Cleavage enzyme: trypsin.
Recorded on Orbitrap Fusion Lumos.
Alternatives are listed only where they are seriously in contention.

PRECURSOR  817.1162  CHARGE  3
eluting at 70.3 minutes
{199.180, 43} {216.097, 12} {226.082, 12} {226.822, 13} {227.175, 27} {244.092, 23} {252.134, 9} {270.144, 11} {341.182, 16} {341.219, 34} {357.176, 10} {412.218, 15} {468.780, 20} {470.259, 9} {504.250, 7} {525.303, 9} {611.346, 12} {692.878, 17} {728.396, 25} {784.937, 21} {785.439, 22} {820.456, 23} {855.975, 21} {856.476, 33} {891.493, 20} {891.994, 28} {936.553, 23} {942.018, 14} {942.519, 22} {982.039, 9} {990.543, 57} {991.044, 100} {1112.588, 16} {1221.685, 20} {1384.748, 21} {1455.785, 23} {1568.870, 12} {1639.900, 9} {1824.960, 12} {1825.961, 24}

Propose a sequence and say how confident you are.
- IINEPTAAALAYGLDK[TMTpro]GTGNR	high, 99%

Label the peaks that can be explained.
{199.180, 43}[a2] {216.097, 12}[int GTG] {226.082, 12}[int NE-H2O] {226.822, 13}[?] {227.175, 27}[b2] {244.092, 23}[int NE] {252.134, 9}[int PTA-H2O] {270.144, 11}[int PTA] {341.182, 16}[int PTAA] {341.219, 34}[b3] {357.176, 10}[int INE] {412.218, 15}[int PTAAA] {468.780, 20}[y6++] {470.259, 9}[b4] {504.250, 7}[y5] {525.303, 9}[int PTAAAL] {611.346, 12}[y9++] {692.878, 17}[y10++] {728.396, 25}[y11++] {784.937, 21}[y12++] {785.439, 22}[y12++ isotope] {820.456, 23}[y13++] {855.975, 21}[y14++] {856.476, 33}[y14++ isotope] {891.493, 20}[y15++] {891.994, 28}[y15++ isotope] {936.553, 23}[y6] {942.018, 14}[y16++] {942.519, 22}[y16++ isotope] {982.039, 9}[y17-NH3++] {990.543, 57}[y17++] {991.044, 100}[y17++ isotope] {1112.588, 16}[?] {1221.685, 20}[y9] {1384.748, 21}[y10] {1455.785, 23}[y11] {1568.870, 12}[y12] {1639.900, 9}[y13] {1824.960, 12}[?] {1825.961, 24}[?]

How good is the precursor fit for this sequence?
Theory gives m/z 817.1172; the error is then -1.2 ppm.

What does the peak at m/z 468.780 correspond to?
That peak, m/z 468.780, is y6++: the last 6 residues (KGTGNR), charge 2+.